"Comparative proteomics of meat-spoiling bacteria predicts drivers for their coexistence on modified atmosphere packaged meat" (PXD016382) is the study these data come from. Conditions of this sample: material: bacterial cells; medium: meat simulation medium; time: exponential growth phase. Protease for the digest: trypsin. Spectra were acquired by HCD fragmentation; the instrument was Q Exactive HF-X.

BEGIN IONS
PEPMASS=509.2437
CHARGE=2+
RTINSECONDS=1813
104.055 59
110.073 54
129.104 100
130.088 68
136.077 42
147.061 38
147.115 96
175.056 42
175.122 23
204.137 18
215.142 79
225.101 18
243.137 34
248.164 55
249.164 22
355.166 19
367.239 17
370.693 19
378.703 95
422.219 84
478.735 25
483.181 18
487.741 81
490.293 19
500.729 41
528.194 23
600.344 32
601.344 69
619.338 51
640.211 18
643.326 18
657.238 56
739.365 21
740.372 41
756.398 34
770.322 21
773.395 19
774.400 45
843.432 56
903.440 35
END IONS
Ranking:
* (+43.01)-MSHEEITK - high, 90%
Monoisotopic mass: 1016.4597 Da
Precursor error: +12.9 ppm
Intensity explained: 67%
Cleavages seen: 7 of 7
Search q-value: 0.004
Source protein: Phosphoketolase family protein (C122C_1576, A0A9Q3SWF7)
Observed mass: 1016.473 Da
Stretches of unproven order: none
Assignments: {"104.055": "immonium M", "110.073": "immonium H", "129.104": "y1-H2O", "130.088": "y1-NH3", "147.061": "a1", "147.115": "y1", "175.056": "b1", "215.142": "internal-IT", "225.101": "internal-SH", "243.137": "internal-EI", "248.164": "y2", "378.703": "y6++", "422.219": "y7++", "490.293": "y4", "500.729": "p-NH3++", "528.194": "b4", "619.338": "y5", "657.238": "b5", "739.365": "y6-NH3", "756.398": "y6", "770.322": "b6", "843.432": "y7"}